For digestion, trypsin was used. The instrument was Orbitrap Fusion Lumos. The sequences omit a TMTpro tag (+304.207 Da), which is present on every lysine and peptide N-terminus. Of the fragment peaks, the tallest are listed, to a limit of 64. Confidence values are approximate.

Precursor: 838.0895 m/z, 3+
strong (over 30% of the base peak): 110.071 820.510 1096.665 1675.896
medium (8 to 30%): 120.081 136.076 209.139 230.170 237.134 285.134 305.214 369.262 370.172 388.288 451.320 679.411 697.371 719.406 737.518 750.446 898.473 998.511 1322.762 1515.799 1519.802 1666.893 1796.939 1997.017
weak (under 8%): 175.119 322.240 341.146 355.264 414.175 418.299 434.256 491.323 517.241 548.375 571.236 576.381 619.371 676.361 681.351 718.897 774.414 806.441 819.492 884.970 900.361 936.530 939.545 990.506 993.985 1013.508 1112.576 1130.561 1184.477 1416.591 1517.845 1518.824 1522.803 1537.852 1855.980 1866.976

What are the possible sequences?
KPFDPENTEEAEFHVD
Chance of being right: 99%

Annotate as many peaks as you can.
| m/z | ion |
|---|---|
| 110.071 | Imm-H |
| 120.081 | Imm-F |
| 305.214 | whole tag |
| 341.146 | int(PEN) |
| 369.262 | b1++ |
| 370.172 | y3+ |
| 414.175 | int(EFH) |
| 491.323 | b3++ |
| 517.241 | y4+ |
| 571.236 | int(PENTE) |
| 737.518 | b1+ |
| 898.473 | b10++ |
| 998.511 | b12++ |
| 1096.665 | b4+ |
| 1322.762 | b6+ |
| 1416.591 | y12+ |
| 1537.852 | b8+ |
| 1666.893 | b9+ |
| 1866.976 | b11+ |